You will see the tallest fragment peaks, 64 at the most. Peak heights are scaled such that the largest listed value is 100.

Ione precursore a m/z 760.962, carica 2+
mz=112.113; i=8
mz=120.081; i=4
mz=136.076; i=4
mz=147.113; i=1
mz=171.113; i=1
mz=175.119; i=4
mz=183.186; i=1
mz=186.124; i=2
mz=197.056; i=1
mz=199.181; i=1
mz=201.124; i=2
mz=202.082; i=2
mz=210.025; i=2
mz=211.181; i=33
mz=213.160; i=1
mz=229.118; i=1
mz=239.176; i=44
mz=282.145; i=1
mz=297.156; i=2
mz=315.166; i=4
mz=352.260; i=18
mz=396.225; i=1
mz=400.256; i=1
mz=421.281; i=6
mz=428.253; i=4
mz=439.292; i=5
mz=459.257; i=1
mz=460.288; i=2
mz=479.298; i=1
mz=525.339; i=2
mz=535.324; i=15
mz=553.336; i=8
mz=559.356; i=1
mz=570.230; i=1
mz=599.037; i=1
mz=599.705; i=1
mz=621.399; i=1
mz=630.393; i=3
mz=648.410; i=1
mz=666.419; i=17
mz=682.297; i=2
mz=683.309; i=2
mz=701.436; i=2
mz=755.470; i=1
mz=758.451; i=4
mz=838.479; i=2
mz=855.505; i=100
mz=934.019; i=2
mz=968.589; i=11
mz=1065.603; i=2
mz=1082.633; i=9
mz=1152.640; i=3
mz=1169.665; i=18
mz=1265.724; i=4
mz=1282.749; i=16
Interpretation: [Delta:H(2)C(2)]-VLLSNLPGAAVTAIR
Probability: 85%
Modifications: an acetaldehyde adduct on the N-terminus
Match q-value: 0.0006
From protein: DNA-directed RNA polymerase subunit alpha (rpoA, P73297)
Location: 43-57
Species: Synechocystis sp.
What each peak is: [(175.119, "y1"), (460.288, "y4"), (559.356, "y5"), (630.393, "y6"), (701.436, "y7"), (758.451, "y8"), (855.505, "y9"), (428.253, "y9(2+)"), (968.589, "y10"), (1082.633, "y11"), (1169.665, "y12"), (1282.749, "y13"), (239.176, "b2"), (352.260, "b3"), (439.292, "b4"), (553.336, "b5"), (666.419, "b6"), (838.479, "y9-17"), (1065.603, "y11-17"), (1152.640, "y12-17"), (1265.724, "y13-17"), (421.281, "b4-18"), (535.324, "b5-18"), (648.410, "b6-18"), (211.181, "a2"), (525.339, "a5"), (171.113, "int. AV"), (201.124, "int. LS"), (202.082, "int. SN"), (297.156, "int. PGAA"), (315.166, "int. LSN"), (396.225, "int. PGAAV")]

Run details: Sampled organism(s): Synechocystis sp. PCC 6803 substr. GT-I. Experimental condition: strain: PCC 6803 substrain GT-I; material: cells; medium: BG-11; setting: turbidostat photobioreactor, artificial day-night light regime, 7% CO2. The protease used was trypsin. Recorded with HCD fragmentation (instrument: Q Exactive HF).